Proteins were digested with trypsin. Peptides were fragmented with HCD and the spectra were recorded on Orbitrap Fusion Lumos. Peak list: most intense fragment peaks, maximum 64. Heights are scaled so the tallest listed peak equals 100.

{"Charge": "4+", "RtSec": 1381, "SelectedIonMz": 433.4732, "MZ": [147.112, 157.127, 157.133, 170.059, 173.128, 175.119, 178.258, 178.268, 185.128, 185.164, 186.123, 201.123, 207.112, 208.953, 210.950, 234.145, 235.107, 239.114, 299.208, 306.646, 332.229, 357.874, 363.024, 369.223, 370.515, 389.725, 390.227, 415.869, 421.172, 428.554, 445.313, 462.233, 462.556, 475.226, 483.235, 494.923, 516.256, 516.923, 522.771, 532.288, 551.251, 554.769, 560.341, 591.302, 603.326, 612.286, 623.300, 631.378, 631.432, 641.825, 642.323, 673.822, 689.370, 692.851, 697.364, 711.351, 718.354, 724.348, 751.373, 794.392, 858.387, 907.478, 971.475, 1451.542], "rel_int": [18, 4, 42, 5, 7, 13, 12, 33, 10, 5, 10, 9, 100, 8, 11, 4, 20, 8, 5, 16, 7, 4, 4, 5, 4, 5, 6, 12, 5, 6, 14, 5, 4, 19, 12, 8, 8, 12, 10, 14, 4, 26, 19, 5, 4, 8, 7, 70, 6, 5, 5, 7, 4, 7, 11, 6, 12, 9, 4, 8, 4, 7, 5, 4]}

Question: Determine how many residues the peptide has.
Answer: 15 residues in total.

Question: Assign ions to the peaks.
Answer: 175.119 = y1 +R; 475.226 = y4 +GNE; 612.286 = y5 +H; 306.646 = y5 2+; 711.351 = y6 +V; 858.387 = y7 +M[+15.9949]; 971.475 = y8 +L; 554.769 = y9 2+ +H; 623.300 = y10 2+ +H; 415.869 = y10 3+; 673.822 = y11 2+ +T; 724.348 = y12 2+ +T; 483.235 = y12 3+; 516.256 = y13 3+ +V; 185.128 = b2 +AL; 794.392 = y7-CH4SO; 907.478 = y8-CH4SO; 522.771 = y9-CH4SO 2+; 591.302 = y10-CH4SO 2+; 641.825 = y11-CH4SO 2+; 157.133 = a2; 642.323 = y11-CH4SO 2+ iso1

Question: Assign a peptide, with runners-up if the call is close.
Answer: ALVTTHHLM[+15.9949]VHGNER (confident, 99%)

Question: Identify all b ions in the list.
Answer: b2.